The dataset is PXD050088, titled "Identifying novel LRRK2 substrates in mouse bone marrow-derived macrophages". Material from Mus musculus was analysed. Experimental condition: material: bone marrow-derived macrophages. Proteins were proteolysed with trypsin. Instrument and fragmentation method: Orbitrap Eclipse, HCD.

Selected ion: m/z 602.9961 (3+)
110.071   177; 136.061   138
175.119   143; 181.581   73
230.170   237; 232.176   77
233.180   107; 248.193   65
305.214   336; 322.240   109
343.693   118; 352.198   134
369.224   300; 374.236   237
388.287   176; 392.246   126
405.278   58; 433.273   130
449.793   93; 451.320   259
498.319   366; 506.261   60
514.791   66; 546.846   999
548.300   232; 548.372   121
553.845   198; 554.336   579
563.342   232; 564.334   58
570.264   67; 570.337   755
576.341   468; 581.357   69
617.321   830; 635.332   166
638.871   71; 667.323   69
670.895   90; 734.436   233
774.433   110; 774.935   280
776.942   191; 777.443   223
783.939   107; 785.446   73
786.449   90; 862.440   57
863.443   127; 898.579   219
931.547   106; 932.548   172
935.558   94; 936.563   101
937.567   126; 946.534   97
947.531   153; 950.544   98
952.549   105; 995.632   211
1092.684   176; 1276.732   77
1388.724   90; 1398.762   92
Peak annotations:
- 175.119: y1 +R
- 369.224: y3 +PP
- 898.579: y5 +PK(+304.21)
- 449.793: y5^2
- 995.632: y6 +P
- 498.319: y6^2
- 1092.684: y7 +P
- 546.846: y7^2
- 433.273: b1 +(+304.21)-Q
- 548.300: b2 +D
- 352.198: y3-NH3
- 581.357: y8-H3PO4^2
- 1276.732: y9-H3PO4
- 638.871: y9-H3PO4^2
- 617.321: b3-H3PO4
- 670.895: b7-H3PO4^2
- 405.278: a1
- 570.337: p-H3PO4^3
- 305.214: whole tag
Candidates, best first:
  (+304.21)-QDS(+79.97)PPPK(+304.21)PPR: near certain, 99%
Calculated monoisotopic mass: 1805.9686 Da
Matched intensity: 44%
Backbone bonds with an ion: 7 of 9
From protein: Tyrosine-protein phosphatase non-receptor type 12 (Ptpn12, P35831)
Location: 329-338
Protein's organism: Mus musculus